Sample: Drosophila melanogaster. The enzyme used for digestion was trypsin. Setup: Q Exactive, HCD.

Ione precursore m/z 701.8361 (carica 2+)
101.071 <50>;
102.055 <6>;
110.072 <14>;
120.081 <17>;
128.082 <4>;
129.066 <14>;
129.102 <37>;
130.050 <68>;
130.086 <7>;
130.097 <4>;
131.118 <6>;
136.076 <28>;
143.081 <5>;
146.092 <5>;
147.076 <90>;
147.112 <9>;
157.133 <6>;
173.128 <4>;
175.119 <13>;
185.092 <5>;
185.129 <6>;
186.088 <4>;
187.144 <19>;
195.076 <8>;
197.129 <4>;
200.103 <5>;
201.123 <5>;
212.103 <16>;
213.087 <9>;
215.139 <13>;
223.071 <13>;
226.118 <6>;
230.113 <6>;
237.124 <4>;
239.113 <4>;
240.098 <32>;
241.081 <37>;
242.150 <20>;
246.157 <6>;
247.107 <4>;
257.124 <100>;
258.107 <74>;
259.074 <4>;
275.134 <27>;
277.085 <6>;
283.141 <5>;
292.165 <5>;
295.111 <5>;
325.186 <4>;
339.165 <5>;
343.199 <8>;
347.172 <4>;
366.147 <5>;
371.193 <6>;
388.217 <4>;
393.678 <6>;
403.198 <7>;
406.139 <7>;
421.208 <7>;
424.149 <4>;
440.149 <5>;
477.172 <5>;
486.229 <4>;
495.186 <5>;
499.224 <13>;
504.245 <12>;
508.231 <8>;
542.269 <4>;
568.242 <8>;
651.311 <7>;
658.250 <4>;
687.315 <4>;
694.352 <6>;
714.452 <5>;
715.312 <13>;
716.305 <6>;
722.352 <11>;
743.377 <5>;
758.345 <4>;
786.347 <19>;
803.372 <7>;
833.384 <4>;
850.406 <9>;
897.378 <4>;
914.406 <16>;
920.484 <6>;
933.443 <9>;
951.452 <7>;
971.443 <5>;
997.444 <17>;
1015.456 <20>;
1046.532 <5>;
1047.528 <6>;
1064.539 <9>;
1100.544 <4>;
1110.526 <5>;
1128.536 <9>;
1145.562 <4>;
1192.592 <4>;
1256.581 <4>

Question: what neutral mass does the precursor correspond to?
1401.658 Da, obtained as 2 × (m/z − 1.00728).

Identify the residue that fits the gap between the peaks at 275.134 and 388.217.
Peak-to-peak difference 113.083; matches leucine or isoleucine (L/I), residue mass 113.084.

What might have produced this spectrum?
KYEM(+15.99)FAQTLQQ
Confidence: almost certain, 99%

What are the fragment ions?
147.076	y1
275.134	y2
388.217	y3
292.165	b2
421.208	b3
568.242	b4
715.312	b5
786.347	b6
393.678	b6++
914.406	b7
1015.456	b8
508.231	b8++
1128.536	b9
129.066	y1-H2O
130.050	y1-NH3
257.124	y2-H2O
258.107	y2-NH3
371.193	y3-NH3
403.198	b3-H2O
504.245	b4-CH4SO
651.311	b5-CH4SO
722.352	b6-CH4SO
850.406	b7-CH4SO
897.378	b7-NH3
951.452	b8-CH4SO
997.444	b8-H2O
499.224	b8-H2O++
1064.539	b9-CH4SO
1110.526	b9-H2O
1192.592	b10-CH4SO
687.315	a5
1100.544	a9
325.186	internal QTL-H2O
343.199	internal QTL
347.172	internal FAQ
366.147	internal M(+15.99)FA
440.149	internal YEM(+15.99)
495.186	internal EM(+15.99)FA
101.071	imm Q
102.055	imm E
120.081	imm F
136.076	imm Y